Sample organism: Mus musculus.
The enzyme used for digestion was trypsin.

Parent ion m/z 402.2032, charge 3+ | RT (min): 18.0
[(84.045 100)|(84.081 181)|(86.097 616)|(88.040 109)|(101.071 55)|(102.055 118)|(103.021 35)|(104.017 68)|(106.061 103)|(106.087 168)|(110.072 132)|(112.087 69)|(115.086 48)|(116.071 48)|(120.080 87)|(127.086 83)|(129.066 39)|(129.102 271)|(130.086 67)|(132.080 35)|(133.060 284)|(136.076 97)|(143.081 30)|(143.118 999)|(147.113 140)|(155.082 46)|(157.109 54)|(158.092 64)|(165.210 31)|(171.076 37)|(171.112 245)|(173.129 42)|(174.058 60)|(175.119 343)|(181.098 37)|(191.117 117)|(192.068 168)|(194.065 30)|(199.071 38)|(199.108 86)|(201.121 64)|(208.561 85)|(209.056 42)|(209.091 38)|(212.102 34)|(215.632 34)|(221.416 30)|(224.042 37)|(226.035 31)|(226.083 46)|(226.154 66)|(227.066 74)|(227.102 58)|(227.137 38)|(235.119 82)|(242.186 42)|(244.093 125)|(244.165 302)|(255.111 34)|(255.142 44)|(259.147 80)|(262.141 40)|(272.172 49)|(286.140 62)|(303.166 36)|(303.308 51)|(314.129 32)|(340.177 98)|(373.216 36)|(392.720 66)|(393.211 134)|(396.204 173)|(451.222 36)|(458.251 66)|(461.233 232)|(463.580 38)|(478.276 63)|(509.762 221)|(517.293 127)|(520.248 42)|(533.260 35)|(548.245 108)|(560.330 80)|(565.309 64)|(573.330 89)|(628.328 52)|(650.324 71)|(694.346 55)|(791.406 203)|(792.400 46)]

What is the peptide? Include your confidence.
GLDQPESPHPK
ID confidence: 0.99
Competing matches: none

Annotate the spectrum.
y1: 147.113
y2: 244.165
y3++: 191.117
y4: 478.276
y5: 565.309
y6: 694.346
y7: 791.406
y7++: 396.204
b2: 171.112
b3: 286.140
y1-H2O: 129.102
y1-NH3: 130.086
y2-H2O: 226.154
y2-NH3: 227.137
a2: 143.118
internal PESPH: 548.245
imm. E-H2O: 84.045
imm. K-NH3: 84.081
imm. L/I: 86.097
imm. D: 88.040
imm. Q: 101.071
imm. E: 102.055
imm. H: 110.072

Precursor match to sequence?
That is an error of -0.5 ppm, since the calculated m/z is 402.2034.